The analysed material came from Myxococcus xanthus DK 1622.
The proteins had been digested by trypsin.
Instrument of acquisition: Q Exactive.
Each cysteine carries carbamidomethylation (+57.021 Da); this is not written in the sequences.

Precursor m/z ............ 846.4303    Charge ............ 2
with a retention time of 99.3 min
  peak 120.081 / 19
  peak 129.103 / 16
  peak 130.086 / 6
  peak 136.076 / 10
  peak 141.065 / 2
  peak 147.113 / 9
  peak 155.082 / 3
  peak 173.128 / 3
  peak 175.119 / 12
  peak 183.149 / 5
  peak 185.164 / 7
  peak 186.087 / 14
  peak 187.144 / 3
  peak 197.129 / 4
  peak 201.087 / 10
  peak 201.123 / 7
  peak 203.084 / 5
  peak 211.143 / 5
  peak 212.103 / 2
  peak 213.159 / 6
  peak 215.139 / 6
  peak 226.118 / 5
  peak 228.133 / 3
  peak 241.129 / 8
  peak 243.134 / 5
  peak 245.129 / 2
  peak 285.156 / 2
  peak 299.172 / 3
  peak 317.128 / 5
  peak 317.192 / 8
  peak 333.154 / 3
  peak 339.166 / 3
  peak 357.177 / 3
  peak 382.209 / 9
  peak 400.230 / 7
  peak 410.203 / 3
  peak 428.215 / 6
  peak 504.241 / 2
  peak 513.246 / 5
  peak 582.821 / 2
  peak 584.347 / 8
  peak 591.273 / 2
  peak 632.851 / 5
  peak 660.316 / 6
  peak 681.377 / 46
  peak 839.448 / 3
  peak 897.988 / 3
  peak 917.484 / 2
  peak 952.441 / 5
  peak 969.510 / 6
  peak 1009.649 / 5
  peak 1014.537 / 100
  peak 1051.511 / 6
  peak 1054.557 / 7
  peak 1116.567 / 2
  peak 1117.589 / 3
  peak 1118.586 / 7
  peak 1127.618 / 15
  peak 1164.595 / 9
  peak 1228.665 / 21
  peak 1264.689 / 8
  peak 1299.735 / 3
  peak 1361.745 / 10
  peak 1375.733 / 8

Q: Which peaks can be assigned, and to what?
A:
175.119,y1 +R
584.347,y6
917.484,y9 +AFD
1014.537,y10 +P
1127.618,y11 +L
1228.665,y12 +T
1375.733,y13 +F
186.087,b3 +GGA
317.128,b4 +M
660.316,b7-H2O
155.082,int. GP
183.149,int. LP-CO
187.144,int. TL-CO
197.129,int. TL-H2O
203.084,int. AM
211.143,int. LP
212.103,int. GGP
215.139,int. TL
120.081,imm(F)

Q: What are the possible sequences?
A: GGAMFTLPAFDVVGGPR
Probability correct: 99%

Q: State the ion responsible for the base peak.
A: The signal at m/z 1014.537 is annotated y10: the last 10 residues (PAFDVVGGPR), charge 1+.

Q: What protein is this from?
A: Oxidoreductase, molybdopterin-binding (MXAN_0850, Q1DE11), residues 264 to 280.

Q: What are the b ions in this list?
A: b3 and b4.